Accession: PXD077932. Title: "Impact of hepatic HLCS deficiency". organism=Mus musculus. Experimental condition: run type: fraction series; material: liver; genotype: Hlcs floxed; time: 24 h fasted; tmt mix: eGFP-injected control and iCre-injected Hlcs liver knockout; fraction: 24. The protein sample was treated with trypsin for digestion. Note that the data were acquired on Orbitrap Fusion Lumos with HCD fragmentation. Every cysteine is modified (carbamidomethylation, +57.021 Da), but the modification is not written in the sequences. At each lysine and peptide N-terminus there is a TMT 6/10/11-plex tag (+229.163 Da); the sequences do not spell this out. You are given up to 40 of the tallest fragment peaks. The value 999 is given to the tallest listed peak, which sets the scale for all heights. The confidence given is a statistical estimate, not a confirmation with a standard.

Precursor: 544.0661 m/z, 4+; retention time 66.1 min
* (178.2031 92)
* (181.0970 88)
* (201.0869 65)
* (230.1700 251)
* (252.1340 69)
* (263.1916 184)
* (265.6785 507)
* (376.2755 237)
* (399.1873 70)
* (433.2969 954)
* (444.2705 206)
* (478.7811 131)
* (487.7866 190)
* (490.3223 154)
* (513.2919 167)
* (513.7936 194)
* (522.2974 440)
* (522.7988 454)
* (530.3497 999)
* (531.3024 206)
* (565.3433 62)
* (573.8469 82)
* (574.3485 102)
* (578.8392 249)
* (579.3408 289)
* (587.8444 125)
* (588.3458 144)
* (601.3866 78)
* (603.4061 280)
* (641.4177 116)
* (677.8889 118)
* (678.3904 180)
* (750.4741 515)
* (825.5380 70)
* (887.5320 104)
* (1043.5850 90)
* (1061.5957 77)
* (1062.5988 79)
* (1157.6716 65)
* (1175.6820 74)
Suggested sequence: LFIFHSSLPTAEAPGK
How sure: secure
Other candidates: n/a
Error: +0.2 ppm
Explained intensity: 84%
Bonds covered: 11 of 15
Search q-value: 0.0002
Neutral mass: 2172.235 Da
Residues the ladder does not order: L1-F2, P9-E12
Peak labels: [(376.28, "y1"), (433.30, "y2"), (530.35, "y3"), (265.68, "y3++"), (601.39, "y4"), (490.32, "b2"), (603.41, "b3"), (750.47, "b4"), (887.53, "b5"), (444.27, "b5++"), (487.79, "b6++"), (1061.60, "b7"), (531.30, "b7++"), (587.84, "b8++"), (478.78, "b6-H2O++"), (1043.59, "b7-H2O"), (522.30, "b7-H2O++"), (578.84, "b8-H2O++"), (677.89, "b10-H2O++"), (201.09, "int. AE"), (399.19, "int. PTAE"), (230.17, "tag ion"), (522.80, "b7-H2O++ M+1"), (579.34, "b8-H2O++ M+1"), (588.35, "b8++ M+1"), (678.39, "b10-H2O++ M+1"), (1062.60, "b7 M+1")]